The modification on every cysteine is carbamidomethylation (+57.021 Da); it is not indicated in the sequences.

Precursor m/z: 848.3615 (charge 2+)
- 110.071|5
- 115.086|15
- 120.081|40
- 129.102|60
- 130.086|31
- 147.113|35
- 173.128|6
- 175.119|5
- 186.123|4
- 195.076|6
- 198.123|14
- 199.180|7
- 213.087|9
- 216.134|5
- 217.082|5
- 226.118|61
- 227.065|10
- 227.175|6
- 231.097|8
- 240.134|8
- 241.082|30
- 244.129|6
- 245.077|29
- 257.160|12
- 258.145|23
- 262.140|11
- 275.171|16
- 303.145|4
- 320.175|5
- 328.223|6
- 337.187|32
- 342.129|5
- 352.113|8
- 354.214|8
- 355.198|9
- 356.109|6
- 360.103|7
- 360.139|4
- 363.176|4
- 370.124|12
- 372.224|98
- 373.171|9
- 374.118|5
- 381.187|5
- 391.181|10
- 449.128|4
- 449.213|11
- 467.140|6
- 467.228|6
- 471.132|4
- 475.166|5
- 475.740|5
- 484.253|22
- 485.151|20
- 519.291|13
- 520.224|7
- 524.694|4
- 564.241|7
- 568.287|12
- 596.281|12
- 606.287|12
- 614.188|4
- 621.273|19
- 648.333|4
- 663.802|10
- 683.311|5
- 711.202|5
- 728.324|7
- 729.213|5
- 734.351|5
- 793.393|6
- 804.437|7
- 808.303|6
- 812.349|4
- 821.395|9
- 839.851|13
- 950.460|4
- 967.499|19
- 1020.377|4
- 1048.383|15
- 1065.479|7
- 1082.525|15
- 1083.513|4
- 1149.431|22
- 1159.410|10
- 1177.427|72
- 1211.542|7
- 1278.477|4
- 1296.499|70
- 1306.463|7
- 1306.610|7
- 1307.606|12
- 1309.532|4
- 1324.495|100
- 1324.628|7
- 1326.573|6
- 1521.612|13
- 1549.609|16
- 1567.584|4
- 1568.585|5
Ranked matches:
1) (pyro)-QEEDEDYREFPQK [99%]
Formula: C73H102N18O29
Theoretical neutral mass: 1694.7060 Da
Precursor error: +1.4 ppm
Protein: Zinc finger protein 512 (ZNF512, Q96ME7)
Observed mass: 1694.708 Da
Residues the ladder does not order: Q1-E2
Ion assignments: b10 = 1324.495, y3 = 372.224, b9 = 1177.427, a10 = 1296.499, int(PQ) = 226.118, y1-H2O = 129.102, imm F = 120.081, y1 = 147.113, y1-NH3 = 130.086, b2 = 241.082, int(ED) = 245.077, y2-NH3 = 258.145, a9 = 1149.431, y7(2+) = 484.253, b4 = 485.151, y7 = 967.499, y2 = 275.171, b12 = 1549.609, y8 = 1082.525, b8 = 1048.383, int(PQ-CO) = 198.123, a12 = 1521.612, precursor-NH3(2+) = 839.851, y4 = 519.291, y2-H2O = 257.160, int(YREF) = 596.281, b3 = 370.124, y9(2+) = 606.287, int(YRE) = 449.213, b9-H2O = 1159.410, y10(2+) = 663.802, int(ED-H2O) = 227.065, y3-NH3 = 355.198, a2 = 213.087, b3-H2O = 352.113, y3-H2O = 354.214, y11(2+) = 728.324, int(EDYR) = 564.241, y6 = 804.437, int(DED) = 360.103, int(EED-H2O) = 356.109, b4-H2O = 467.140, int(EED) = 374.118, int(ED-CO) = 217.082, b6 = 729.213, y7-NH3(2+) = 475.740, a3 = 342.129, b5 = 614.188, y5 = 648.333, b8(2+) = 524.694

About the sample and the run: Sample: Homo sapiens. The sample: clinical group: histologically normal; time: adult; material: B cells; extract: basic reversed-phase peptide fractionation; method: basic reversed-phase fractionation, LTQ Orbitrap Elite; fraction: 10. The peptides result from digestion with trypsin. Fragmentation type: HCD.